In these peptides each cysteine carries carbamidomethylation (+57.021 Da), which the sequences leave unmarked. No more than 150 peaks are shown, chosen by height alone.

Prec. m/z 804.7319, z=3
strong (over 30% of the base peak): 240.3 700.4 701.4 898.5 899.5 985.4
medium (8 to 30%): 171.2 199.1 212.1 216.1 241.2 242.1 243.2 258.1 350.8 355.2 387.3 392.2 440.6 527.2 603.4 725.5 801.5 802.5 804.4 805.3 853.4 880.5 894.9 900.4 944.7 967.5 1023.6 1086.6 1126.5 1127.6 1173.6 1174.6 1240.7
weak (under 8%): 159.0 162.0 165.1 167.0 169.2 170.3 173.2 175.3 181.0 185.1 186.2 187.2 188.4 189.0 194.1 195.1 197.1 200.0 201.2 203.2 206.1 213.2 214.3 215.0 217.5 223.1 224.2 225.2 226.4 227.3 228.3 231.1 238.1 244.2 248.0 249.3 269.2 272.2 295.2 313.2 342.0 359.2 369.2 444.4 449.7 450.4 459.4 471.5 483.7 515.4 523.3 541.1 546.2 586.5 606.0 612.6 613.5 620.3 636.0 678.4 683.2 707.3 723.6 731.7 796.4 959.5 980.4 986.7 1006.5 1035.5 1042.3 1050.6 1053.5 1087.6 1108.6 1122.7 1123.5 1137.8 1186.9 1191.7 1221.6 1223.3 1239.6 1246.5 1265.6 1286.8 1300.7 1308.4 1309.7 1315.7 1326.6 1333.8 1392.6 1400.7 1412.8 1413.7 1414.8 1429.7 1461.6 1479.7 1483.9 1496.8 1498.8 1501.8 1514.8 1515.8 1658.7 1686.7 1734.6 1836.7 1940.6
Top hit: GSLEGPPSWSQLSTSPTPGSAAAAR [99%]
Elemental formula: C103H162N30O37
Precursor mass error: +0.9 ppm
Bond coverage: 15 of 24
Protein: Serine/threonine-protein kinase tousled-like 1 (TLK1, Q9UKI8)
Residues: 8-32
Neutral mass: 2411.174 Da
Peptide ends: one end was not made by the enzyme
Assignments:
y1	175.3
y5	459.4
y6	546.2
y7	603.4
y8	700.4
y8(2+)	350.8
y9	801.5
y10	898.5
y12	1086.6
y13	1173.6
y14	1286.8
y16	1501.8
b3	258.1
b4	387.3
b5	444.4
b8	725.5
b11	1126.5
b12	1239.6
b13	1326.6
b15	1514.8
y10-18	880.5
y11-18	967.5
b3-18	240.3
b11-18	1108.6
b12-18	1221.6
y11 or y20(2+)	985.4
y8 isotope	701.4
y10 isotope	899.5
y12 isotope	1087.6
b11 isotope	1127.6
y13 isotope	1174.6

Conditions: Sample: Homo sapiens. Recorded for this sample: strain: HEK293T; material: cells; treatment: tandem affinity purification with SFB-TLK1 bait; extract: streptavidin and S-protein affinity purified complexes. Cleaved with trypsin. Measurements were performed with Orbitrap Fusion Lumos as the instrument. The fragment scans are low resolution (about ±0.5 m/z).